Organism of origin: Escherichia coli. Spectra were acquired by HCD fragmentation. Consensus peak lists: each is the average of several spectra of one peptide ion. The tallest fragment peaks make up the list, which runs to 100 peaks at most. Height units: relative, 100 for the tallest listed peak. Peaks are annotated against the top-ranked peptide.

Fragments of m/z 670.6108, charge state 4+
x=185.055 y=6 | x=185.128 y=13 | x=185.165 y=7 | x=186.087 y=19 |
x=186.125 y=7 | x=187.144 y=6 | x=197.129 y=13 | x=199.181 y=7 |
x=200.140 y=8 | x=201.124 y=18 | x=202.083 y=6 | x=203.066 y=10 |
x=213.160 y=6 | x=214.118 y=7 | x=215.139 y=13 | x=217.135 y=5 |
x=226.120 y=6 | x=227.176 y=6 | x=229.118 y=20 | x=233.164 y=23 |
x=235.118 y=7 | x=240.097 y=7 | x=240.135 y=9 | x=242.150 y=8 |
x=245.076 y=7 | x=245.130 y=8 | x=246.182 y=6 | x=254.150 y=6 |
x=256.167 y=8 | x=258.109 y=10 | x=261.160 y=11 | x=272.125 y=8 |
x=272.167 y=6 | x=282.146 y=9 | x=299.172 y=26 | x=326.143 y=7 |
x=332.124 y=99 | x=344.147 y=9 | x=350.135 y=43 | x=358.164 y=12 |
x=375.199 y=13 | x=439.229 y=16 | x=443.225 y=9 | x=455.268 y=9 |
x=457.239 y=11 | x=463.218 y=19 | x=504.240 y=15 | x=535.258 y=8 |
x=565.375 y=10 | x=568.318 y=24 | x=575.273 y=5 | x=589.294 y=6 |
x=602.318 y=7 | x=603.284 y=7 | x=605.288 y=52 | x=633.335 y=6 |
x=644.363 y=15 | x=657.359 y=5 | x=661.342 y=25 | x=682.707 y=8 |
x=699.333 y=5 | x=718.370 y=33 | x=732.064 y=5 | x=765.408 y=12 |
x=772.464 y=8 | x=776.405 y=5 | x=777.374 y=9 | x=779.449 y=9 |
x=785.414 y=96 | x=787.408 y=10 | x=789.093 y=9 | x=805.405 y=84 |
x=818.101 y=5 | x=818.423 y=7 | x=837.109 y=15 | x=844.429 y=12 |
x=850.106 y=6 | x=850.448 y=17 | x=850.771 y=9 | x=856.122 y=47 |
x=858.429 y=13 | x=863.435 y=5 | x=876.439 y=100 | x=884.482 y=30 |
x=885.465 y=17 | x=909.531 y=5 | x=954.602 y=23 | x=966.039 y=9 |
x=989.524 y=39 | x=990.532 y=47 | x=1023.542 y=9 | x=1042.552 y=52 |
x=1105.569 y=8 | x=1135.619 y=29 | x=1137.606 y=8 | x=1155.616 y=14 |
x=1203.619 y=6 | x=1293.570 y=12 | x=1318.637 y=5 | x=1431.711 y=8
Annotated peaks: a3 at 200.140, y7++ at 455.268, y9++ at 568.318, y16+++ at 644.363, y17+++ at 682.707, y19+++ at 765.408, y6 at 772.464, y20+++ at 789.093, y21+++ at 818.101, y21+++ iso1 at 818.423, y22+++ at 837.109, y23+++ at 856.122, y7 at 909.531, y16++ at 966.039, y17++ at 1023.542, y9 at 1135.619, b14 at 1431.711
Suggested sequence: IGGSATFN(deam)GREILNLPEHELNKLR
Estimated confidence: leaning
Alternatives: IGGSATFNGREILN(deam)LPEHELNKLR - doubtful
Taxon: Escherichia coli